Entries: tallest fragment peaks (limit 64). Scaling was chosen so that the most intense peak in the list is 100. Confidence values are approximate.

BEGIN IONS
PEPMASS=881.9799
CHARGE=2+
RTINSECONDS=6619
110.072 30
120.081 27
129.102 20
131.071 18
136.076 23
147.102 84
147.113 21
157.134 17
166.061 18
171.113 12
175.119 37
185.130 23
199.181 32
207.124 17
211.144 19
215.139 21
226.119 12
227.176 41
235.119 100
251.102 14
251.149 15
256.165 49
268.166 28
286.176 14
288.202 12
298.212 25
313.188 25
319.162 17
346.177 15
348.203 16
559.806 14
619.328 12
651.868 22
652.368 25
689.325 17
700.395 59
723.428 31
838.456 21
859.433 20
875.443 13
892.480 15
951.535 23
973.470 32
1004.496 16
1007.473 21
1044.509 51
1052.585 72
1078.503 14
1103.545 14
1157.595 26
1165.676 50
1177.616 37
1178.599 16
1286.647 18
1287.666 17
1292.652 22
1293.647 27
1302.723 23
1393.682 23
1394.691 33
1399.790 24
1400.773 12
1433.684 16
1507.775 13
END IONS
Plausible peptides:
1) YSLPHLTLDAQHVLR, probable
Monoisotopic mass: 1761.9526 Da
Matched intensity: 30%
Cleavages seen: 10 of 14
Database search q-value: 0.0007
Source protein: Intraflagellar transport protein 121 (CHLRE_11g475000v5, A8JFR3)
Protein positions: 521-535
Organism: Chlamydomonas reinhardtii
Assigned peaks:
* 110.07 = imm H
* 136.08 = imm Y
* 175.12 = y1
* 251.10 = b2
* 288.20 = y2
* 346.18 = b3-H2O
* 348.20 = internal LPH
* 651.87 = y11 2+
* 652.37 = y11 2+ M+1
* 700.40 = y12 2+
* 723.43 = y6
* 838.46 = y7
* 951.54 = y8
* 1052.59 = y9
* 1165.68 = y10
* 1302.72 = y11
* 1399.79 = y12
Likely also present: GNGTFELANGLTYSYR (2+, m/z 881.93): y5 689.33, y7 859.43, y8 973.47, y9 1044.51, y10 1157.60

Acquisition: Origin (species): Chlamydomonas reinhardtii. Sample conditions: strain: 21gr (CC-1690, mt+); genotype: wild type; material: cilia. Digestion: trypsin. The mass spectrometer used was Q Exactive HF, with HCD as the fragmentation method.